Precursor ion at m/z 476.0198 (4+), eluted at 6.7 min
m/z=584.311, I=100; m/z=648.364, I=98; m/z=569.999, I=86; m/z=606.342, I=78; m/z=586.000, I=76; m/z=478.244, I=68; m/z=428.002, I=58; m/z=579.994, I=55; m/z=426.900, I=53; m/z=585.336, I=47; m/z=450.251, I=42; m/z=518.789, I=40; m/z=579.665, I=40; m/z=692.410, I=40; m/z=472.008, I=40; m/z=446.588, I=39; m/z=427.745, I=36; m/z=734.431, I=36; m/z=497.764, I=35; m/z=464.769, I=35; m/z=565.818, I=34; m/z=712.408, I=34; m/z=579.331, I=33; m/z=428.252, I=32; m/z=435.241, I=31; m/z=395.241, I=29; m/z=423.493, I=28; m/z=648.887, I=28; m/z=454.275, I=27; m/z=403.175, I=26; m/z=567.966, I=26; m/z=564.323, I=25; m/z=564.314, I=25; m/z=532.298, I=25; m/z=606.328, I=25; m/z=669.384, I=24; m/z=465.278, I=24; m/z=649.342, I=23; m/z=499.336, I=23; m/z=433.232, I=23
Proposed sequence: ARSYKKMESKKRELF
Chance of being right: 0.99
PTMs: none; Mass error: +7.8 ppm; Backbone bonds with an ion: 8 of 14; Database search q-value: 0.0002; Precursor neutral mass: 1900.050 Da
What each peak is: 433.232 [b7++]; 446.588 [b11+++]; 450.251 [a4]; 454.275 [y7++]; 478.244 [b4]; 497.764 [b8++]; 518.789 [y8++]; 564.314 [y4]; 579.331 [b14+++]; 579.665 [b14+++ isotope]; 579.994 [b14+++ 2nd isotope]; 584.311 [y9++]; 606.342 [b5]; 648.364 [y10++]; 669.384 [b11++]; 692.410 [y5]; 712.408 [y11++]; 734.431 [b6]

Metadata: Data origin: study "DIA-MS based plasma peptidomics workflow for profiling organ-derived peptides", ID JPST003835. Sample from Mus musculus. Experimental condition: material: liver; extract: endogenous peptide extract. There was no protease digestion in this experiment. The spectra were recorded on timsTOF HT.